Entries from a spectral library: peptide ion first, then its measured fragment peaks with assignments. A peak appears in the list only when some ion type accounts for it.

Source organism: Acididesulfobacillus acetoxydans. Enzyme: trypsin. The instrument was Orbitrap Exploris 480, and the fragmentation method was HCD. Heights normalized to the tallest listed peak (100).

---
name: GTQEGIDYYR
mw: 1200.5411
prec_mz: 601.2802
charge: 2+
mz: [101.071, 136.076, 141.067, 158.093, 159.078, 175.119, 269.126, 501.244, 513.241, 592.769, 616.275, 729.366, 786.382, 915.427, 1026.453]
relInt: [45, 17, 26, 15, 23, 47, 23, 39, 40, 16, 70, 18, 100, 66, 19]
label: ["Imm-Q", "Imm-Y", "b2-18", "y1-17", "b2", "y1", "b3-18", "y3", "y8-18^2", "prec-17^2", "y4", "y5", "y6", "y7", "y8-17"]
Match confidence: very high

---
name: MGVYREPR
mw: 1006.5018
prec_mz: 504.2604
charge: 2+
mz: [104.053, 112.088, 136.076, 157.110, 158.094, 161.075, 175.120, 189.070, 255.148, 272.173, 288.140, 401.217, 540.291, 607.305, 703.356, 708.353, 736.347, 802.429, 859.446]
relInt: [20, 8, 17, 4, 3, 2, 38, 9, 4, 100, 5, 2, 5, 15, 20, 38, 65, 5, 23]
label: ["Imm-M", "Imm-R-17", "Imm-Y", "y1-18", "y1-17", "a2", "y1", "b2", "y2-17", "y2", "b3", "y3", "y4-17", "b5", "y5-17", "a6", "b6", "y6-17", "y7-17"]
Match confidence: very high

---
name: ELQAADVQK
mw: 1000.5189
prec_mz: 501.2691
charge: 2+
mz: [101.072, 102.056, 129.103, 147.113, 215.140, 225.125, 258.147, 275.174, 353.184, 371.199, 374.242, 424.225, 489.267, 560.305, 631.343, 741.397, 742.377, 759.398]
relInt: [42, 14, 100, 26, 62, 26, 39, 18, 50, 38, 17, 14, 27, 47, 91, 11, 49, 34]
label: ["Imm-Q", "a1", "y1-18", "y1", "a2", "b2-18", "y2-17", "y2", "b3-18", "b3", "y3", "b4-18", "y4", "y5", "y6", "y7-18", "y7-17", "y7"]
Match confidence: very high

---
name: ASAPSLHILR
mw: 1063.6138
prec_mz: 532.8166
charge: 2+
mz: [110.072, 131.082, 141.067, 159.078, 175.120, 212.104, 288.205, 369.738, 401.292, 418.263, 453.781, 538.349, 651.434, 738.464, 835.519, 906.553]
relInt: [12, 7, 7, 9, 27, 17, 6, 9, 10, 100, 21, 26, 16, 26, 77, 10]
label: ["Imm-H", "a2", "b2-18", "b2", "y1", "b3-18", "y2", "y6^2", "y3", "y7^2", "y8^2", "y4", "y5", "y6", "y7", "y8"]
Match confidence: very high

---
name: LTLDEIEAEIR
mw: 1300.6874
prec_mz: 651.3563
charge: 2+
mz: [102.055, 175.120, 187.145, 197.130, 201.087, 201.125, 215.140, 229.120, 288.205, 310.214, 330.168, 358.163, 488.291, 544.298, 572.300, 617.331, 730.415, 859.457, 956.469, 974.482, 1087.572, 1188.614]
relInt: [10, 20, 56, 19, 6, 14, 43, 9, 14, 12, 6, 14, 25, 6, 6, 48, 43, 45, 7, 100, 69, 23]
label: ["Imm-E", "y1", "a2", "b2-18", "internal EA", "internal LD-28", "b2", "internal LD", "y2", "b3-18", "internal TLD", "internal LDE", "y4", "a5", "b5", "y5", "y6", "y7", "y8-18", "y8", "y9", "y10"]
Match confidence: very high

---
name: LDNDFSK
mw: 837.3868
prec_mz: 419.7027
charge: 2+
mz: [120.081, 129.103, 147.114, 201.125, 229.120, 234.147, 345.106, 381.215, 610.286, 707.302, 725.314]
relInt: [100, 5, 3, 15, 4, 7, 6, 5, 15, 3, 33]
label: ["Imm-F", "y1-18", "y1", "a2", "b2", "y2", "internal DND", "y3", "y5", "y6-18", "y6"]
Match confidence: very high